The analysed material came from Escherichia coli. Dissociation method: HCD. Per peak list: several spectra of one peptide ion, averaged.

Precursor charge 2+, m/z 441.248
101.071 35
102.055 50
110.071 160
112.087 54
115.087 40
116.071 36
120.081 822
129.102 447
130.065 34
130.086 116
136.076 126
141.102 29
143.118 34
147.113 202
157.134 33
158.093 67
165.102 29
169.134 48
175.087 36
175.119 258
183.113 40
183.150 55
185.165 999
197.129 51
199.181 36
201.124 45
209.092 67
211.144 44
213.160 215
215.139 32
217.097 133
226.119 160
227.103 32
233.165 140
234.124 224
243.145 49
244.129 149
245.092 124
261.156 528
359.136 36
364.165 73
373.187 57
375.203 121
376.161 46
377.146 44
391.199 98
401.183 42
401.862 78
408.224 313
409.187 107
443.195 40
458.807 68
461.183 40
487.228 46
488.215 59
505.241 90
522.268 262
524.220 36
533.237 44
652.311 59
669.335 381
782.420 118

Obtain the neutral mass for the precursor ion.
The m/z less the proton mass (1.00728), all multiplied by 2, is 880.481 Da.

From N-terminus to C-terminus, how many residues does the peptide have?
Its length is 7 residues.

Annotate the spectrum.
m/z 147.113: y1
m/z 261.156: y2
m/z 408.224: y3
m/z 522.268: y4
m/z 669.335: y5
m/z 782.420: y6
m/z 213.160: b2
m/z 129.102: y1-H2O
m/z 130.086: y1-NH3
m/z 243.145: y2-H2O
m/z 244.129: y2-NH3
m/z 391.199: y3-NH3
m/z 505.241: y4-NH3
m/z 652.311: y5-NH3
m/z 185.165: a2
m/z 375.203: int. LFN
m/z 376.161: int. NFN
m/z 409.187: int. FNF
m/z 120.081: Imm-F

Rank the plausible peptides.
- VLFNFNK, 99%

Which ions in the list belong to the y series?
y1, y2, y3, y4, y5 and y6.

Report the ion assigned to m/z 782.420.
Assignment for m/z 782.420: y6, i.e. the last 6 residues (LFNFNK), charge 1+.